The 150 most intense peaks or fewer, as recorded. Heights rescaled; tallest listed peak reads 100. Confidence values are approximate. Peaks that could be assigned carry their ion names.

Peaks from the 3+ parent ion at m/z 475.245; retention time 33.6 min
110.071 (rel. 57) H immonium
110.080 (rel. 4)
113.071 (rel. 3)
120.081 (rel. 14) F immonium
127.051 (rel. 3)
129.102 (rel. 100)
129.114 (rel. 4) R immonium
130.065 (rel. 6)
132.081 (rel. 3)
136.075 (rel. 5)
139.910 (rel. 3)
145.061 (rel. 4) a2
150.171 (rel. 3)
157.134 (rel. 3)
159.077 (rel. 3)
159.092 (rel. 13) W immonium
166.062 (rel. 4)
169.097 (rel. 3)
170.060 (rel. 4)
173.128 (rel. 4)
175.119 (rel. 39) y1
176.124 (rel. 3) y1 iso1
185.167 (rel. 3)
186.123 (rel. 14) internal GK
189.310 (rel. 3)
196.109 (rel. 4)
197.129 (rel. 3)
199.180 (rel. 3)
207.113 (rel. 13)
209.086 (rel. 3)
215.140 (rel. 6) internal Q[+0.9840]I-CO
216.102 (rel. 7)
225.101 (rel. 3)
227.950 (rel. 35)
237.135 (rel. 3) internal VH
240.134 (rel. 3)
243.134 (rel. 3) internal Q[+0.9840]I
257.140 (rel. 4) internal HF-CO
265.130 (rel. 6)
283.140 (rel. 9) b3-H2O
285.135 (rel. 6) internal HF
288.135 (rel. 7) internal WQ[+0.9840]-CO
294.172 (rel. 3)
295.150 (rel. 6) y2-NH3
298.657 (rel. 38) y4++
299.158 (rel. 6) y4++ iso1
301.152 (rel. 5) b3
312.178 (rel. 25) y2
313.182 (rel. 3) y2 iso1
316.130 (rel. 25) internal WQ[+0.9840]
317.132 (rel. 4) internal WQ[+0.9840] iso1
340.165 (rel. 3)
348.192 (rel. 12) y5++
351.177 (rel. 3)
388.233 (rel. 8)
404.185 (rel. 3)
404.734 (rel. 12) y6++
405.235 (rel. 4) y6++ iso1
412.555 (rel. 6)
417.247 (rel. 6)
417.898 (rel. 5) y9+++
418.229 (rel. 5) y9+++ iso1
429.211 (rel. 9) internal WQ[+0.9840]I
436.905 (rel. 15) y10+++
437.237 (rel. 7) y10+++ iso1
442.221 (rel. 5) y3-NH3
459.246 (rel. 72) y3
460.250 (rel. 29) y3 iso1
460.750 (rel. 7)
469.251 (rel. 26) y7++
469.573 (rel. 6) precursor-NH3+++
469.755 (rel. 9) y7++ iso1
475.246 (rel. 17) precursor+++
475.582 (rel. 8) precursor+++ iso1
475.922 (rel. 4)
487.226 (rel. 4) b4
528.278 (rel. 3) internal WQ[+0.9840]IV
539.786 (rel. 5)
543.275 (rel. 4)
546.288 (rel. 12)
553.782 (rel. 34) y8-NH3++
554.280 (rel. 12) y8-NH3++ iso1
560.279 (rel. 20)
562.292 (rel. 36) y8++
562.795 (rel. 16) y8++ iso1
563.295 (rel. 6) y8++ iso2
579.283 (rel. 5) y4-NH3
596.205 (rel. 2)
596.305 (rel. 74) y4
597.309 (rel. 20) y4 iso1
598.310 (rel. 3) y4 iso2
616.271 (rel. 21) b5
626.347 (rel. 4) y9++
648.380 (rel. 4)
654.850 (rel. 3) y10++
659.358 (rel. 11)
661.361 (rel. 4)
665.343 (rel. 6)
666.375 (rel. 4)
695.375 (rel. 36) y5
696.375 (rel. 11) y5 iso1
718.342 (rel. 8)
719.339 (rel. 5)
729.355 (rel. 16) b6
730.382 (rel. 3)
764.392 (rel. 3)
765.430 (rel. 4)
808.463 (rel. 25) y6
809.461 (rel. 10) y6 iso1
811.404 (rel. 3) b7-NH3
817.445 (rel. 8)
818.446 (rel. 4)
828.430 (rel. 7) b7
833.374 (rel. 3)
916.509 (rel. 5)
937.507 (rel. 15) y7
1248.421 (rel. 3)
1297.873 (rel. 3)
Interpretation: DGKWQ[+0.9840]IVHFHR, 99%
Mods: deamidation on Q5
Explained intensity: 69%
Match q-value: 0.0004
Neutral mass: 1422.713 Da

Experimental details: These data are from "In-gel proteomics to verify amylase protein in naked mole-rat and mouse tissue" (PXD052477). Species listed for the study: Mus musculus and Heterocephalus glaber. Proteolysis was carried out with trypsin. The mass spectrometer used was Orbitrap Exploris 480, with HCD as the fragmentation method.